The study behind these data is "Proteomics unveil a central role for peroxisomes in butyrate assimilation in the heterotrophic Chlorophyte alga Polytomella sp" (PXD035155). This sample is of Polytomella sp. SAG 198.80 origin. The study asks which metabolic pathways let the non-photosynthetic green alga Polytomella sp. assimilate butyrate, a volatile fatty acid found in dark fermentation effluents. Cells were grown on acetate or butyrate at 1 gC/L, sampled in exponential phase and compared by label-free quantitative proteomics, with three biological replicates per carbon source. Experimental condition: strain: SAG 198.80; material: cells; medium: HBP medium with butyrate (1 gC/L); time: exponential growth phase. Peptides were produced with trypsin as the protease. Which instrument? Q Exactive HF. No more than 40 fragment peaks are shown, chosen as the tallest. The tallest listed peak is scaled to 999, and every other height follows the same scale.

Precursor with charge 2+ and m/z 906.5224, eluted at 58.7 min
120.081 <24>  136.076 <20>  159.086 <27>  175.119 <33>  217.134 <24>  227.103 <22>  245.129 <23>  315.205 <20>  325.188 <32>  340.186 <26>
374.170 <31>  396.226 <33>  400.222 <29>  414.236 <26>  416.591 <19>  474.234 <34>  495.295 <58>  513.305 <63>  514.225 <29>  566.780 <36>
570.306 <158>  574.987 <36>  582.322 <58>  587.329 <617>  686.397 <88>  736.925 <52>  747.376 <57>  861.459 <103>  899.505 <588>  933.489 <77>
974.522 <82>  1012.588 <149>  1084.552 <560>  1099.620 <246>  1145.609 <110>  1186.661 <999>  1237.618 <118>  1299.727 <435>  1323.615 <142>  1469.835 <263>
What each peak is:
y1 +R	175.119
y5	587.329
y6 +V	686.397
y9 +GGV	899.505
y10 +L	1012.588
y11 +S	1099.620
y12 +S	1186.661
y13 +L	1299.727
y15 +GL	1469.835
b5	400.222
b6 +L	513.305
y5-NH3	570.306
b4-H2O	325.188
b6-H2O	495.295
PF-CO internal	217.134
PF internal	245.129
imm F	120.081
Top candidate: AVTAGLLSSLGGVVPPFAR
Posterior probability: 0.99
PTMs: none
Error: -0.1 ppm
Backbone bonds with an ion: 10 of 18
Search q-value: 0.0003
From protein: Uncharacterized protein (PPAR00522_LOCUS14333, A0A7S0VCV6)
Position in protein: 511-529